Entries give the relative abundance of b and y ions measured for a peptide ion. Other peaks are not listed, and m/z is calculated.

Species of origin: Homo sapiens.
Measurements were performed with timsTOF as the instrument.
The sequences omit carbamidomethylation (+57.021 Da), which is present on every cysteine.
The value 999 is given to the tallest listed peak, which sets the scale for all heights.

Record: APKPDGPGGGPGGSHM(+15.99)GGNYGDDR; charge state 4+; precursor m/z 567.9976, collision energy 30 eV
* 1549.608 [110] y16
* 1338.513 [101] y13
* 1281.491 [142] y12
* 1224.470 [151] y11
* 1137.438 [114] y10
* 1000.379 [192] y9
* 986.896 [133] y21(2+)
* 938.369 [137] y20(2+)
* 880.856 [231] y19(2+)
* 853.344 [386] y8
* 852.345 [194] y18(2+)
* 834.410 [464] b10
* 822.863 [238] b19(2+)
* 803.819 [537] y17(2+)
* 796.322 [302] y7
* 777.389 [128] b9
* 775.308 [203] y16(2+)
* 746.797 [167] y15(2+)
* 739.301 [142] y6
* 737.331 [119] b17(2+)
* 720.367 [176] b8
* 718.286 [153] y14(2+)
* 708.820 [165] b16(2+)
* 669.760 [999] y13(2+)
* 641.249 [329] y12(2+)
* 625.258 [320] y5
* 612.739 [453] y11(2+)
* 569.223 [158] y10(2+)
* 566.293 [460] b6
* 509.272 [185] b5
* 500.693 [446] y9(2+)
* 466.235 [121] b11(2+)
* 462.194 [327] y4
* 427.175 [400] y8(2+)
* 417.709 [210] b10(2+)
* 405.173 [105] y3
* 394.245 [142] b4
* 389.198 [149] b9(2+)
* 360.687 [300] b8(2+)
* 297.192 [363] b3
* 290.146 [587] y2

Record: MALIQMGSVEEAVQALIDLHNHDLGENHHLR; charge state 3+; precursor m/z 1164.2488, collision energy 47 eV
* 1644.831 [559] y29(2+)
* 1588.289 [760] y28(2+)
* 1467.717 [999] y26(2+)
* 1402.197 [671] y25(2+)
* 1373.686 [291] y24(2+)
* 1330.170 [418] y23(2+)
* 1280.636 [679] y22(2+)
* 1260.596 [500] b12
* 1258.617 [291] b23(2+)
* 1189.559 [440] b11
* 1151.594 [403] y20(2+)
* 1116.075 [500] y19(2+)
* 1060.517 [850] b10
* 931.474 [626] b9
* 910.451 [977] y15(2+)
* 862.428 [462] y7
* 745.374 [388] b7
* 739.853 [343] y12(2+)
* 688.352 [440] b6
* 671.324 [589] y11(2+)
* 557.312 [842] b5
* 429.253 [253] b4
* 425.262 [708] y3
* 316.169 [865] b3

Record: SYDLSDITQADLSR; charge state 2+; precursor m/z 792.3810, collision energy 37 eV
* 1333.659 [288] y12
* 1322.611 [133] b12
* 1218.632 [118] y11
* 1209.527 [72] b11
* 1105.548 [484] y10
* 1023.463 [72] b9
* 1018.516 [233] y9
* 903.489 [562] y8
* 895.404 [106] b8
* 794.357 [212] b7
* 790.405 [999] y7
* 689.358 [593] y6
* 681.273 [290] b6
* 566.246 [231] b5
* 561.299 [374] y5
* 490.262 [196] y4
* 479.214 [496] b4
* 375.235 [523] y3
* 366.130 [956] b3
* 262.151 [106] y2
* 251.103 [378] b2

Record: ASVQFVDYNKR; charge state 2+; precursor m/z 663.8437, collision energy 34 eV
* 1168.611 [120] y9
* 1069.542 [89] y8
* 1024.473 [80] b9
* 941.484 [645] y7
* 794.416 [999] y6
* 695.347 [624] y5
* 632.340 [317] b6
* 580.320 [507] y4
* 533.272 [280] b5
* 417.257 [274] y3
* 386.203 [270] b4

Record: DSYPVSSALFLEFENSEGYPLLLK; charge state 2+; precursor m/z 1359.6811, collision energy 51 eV
* 1538.774 [462] y13
* 1409.731 [611] y12
* 1133.620 [447] y10
* 1019.577 [500] y9
* 583.418 [999] y5

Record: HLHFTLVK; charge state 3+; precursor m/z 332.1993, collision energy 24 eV
* 749.409 [196] b6
* 636.325 [354] b5
* 607.381 [373] y5
* 535.278 [303] b4
* 460.313 [790] y4
* 388.209 [632] b3
* 359.265 [468] y3
* 318.666 [999] b5(2+)
* 251.150 [835] b2
* 246.181 [619] y2

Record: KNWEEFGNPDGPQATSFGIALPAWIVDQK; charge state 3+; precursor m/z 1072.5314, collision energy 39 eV
* 1544.847 [708] y14
* 1544.246 [180] y28(2+)
* 1499.655 [222] b13
* 1457.815 [257] y13
* 1413.698 [659] b26(2+)
* 1364.164 [465] b25(2+)
* 1310.747 [229] y12
* 1307.622 [597] b24(2+)
* 1274.544 [291] b11
* 1253.725 [333] y11
* 1217.522 [416] b10
* 1191.608 [770] y23(2+)
* 1140.641 [416] y10
* 1130.537 [999] b21(2+)
* 1106.076 [548] y21(2+)
* 1102.495 [389] b9
* 1073.995 [465] b20(2+)
* 1069.604 [347] y9
* 1038.477 [381] b19(2+)
* 1005.442 [867] b8
* 1000.036 [708] y19(2+)
* 981.935 [368] b18(2+)
* 956.520 [603] y8
* 953.424 [236] b17(2+)
* 879.890 [430] b16(2+)
* 859.467 [603] y7
* 858.970 [291] y16(2+)
* 834.378 [194] b6
* 788.430 [812] y6
* 785.850 [500] b14(2+)
* 750.331 [319] b13(2+)
* 687.310 [257] b5
* 602.351 [791] y5
* 570.824 [694] y10(2+)
* 558.267 [520] b4
* 535.306 [652] y9(2+)
* 489.267 [319] y4
* 478.764 [652] y8(2+)
* 429.224 [243] b3
* 390.198 [409] y3
* 275.171 [583] y2

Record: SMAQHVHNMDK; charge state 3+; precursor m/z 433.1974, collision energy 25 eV
* 880.409 [172] y7
* 743.350 [135] y6
* 644.282 [328] y5
* 605.776 [215] y10(2+)
* 540.256 [999] y9(2+)
* 507.223 [135] y4
* 504.738 [238] y8(2+)
* 453.206 [183] b8(2+)
* 440.708 [229] y7(2+)
* 396.185 [206] b7(2+)
* 393.180 [192] y3
* 372.179 [229] y6(2+)
* 262.140 [147] y2

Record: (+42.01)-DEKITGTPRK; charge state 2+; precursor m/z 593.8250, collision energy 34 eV
* 1029.605 [326] y9
* 900.562 [459] y8
* 772.468 [999] y7
* 659.383 [994] y6
* 629.314 [270] b5
* 558.336 [729] y5
* 528.266 [474] b4
* 415.182 [459] b3
* 303.214 [805] y2

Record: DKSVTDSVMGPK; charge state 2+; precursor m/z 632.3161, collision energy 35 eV
* 1020.503 [555] y10
* 1020.467 [421] b10
* 933.471 [320] y9
* 834.403 [999] y8
* 733.355 [411] y7
* 646.304 [258] b6
* 618.328 [440] y6
* 531.296 [507] y5
* 531.277 [287] b5
* 432.228 [421] y4
* 430.230 [550] b4
* 331.161 [440] b3
* 301.187 [569] y3
* 244.129 [205] b2

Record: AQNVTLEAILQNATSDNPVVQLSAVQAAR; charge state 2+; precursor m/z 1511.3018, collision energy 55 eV
* 1669.839 [495] b16
* 1655.871 [248] y16
* 1366.733 [413] b13
* 1352.765 [289] y13
* 1181.652 [520] b11
* 1053.594 [355] b10
* 1042.600 [726] y10
* 943.532 [925] y9
* 940.510 [669] b9
* 815.473 [636] y8
* 756.389 [842] b7
* 702.389 [933] y7
* 615.357 [999] y6
* 544.320 [355] y5
* 514.262 [644] b5
* 445.252 [793] y4
* 317.193 [933] y3